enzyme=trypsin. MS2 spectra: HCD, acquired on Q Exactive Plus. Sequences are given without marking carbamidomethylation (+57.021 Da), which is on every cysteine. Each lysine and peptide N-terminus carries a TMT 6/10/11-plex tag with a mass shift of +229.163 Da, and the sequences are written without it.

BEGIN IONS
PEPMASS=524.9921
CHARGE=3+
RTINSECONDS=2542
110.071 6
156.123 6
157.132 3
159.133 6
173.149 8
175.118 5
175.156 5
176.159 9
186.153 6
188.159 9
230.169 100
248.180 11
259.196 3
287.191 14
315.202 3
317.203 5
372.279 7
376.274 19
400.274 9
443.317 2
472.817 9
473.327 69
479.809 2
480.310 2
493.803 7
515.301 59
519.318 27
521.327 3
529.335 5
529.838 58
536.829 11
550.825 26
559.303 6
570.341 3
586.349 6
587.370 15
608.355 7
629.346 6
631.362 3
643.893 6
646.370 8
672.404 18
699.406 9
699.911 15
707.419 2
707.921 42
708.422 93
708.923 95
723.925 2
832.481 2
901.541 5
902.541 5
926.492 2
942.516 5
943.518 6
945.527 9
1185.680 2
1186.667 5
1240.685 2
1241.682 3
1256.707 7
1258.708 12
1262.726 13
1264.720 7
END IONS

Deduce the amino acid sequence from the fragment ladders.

Precursor m/z = 524.9921, charge = 3+, neutral mass = 1571.954 Da.

Reading from the C-terminal end, the y series starts at water plus a proton (19.018):
y1 376.274: +357.256 = K(+229.16)
y2 473.327: +97.053 = P
y3 587.370: +114.043 = N
Step from the last y ion to MH+: 985.59 = a gap that this step does not resolve

b-ion ladder, read starting at the N-terminus, from a single proton (1.007):
b1 287.191: +286.184 = G with the terminal +229.16
b2 400.274: +113.083 = L/I
b3 515.301: +115.027 = D
b4 629.346: +114.045 = N

The complement of y 587.370 lies 357.25 from b 629.346: K(+229.16)

Matched to GLDNKNPK, 1571.960 Da calc. Telling L from I takes more than these masses.

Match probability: 99%
Peak annotations: 230.169 (tag ion) | 259.196 (a1) | 287.191 (b1) | 372.279 (a2) | 376.274 (y1) | 400.274 (b2) | 472.817 (y4(2+)) | 473.327 (y2) | 493.803 (b5(2+)) | 515.301 (b3) | 519.318 (precursor-NH3(3+)) | 521.327 (y5-NH3(2+)) | 529.838 (y5(2+)) | 550.825 (b6(2+)) | 570.341 (y3-NH3) | 586.349 (int. NKN) | 587.370 (y3) | 629.346 (b4) | 643.893 (y7(2+))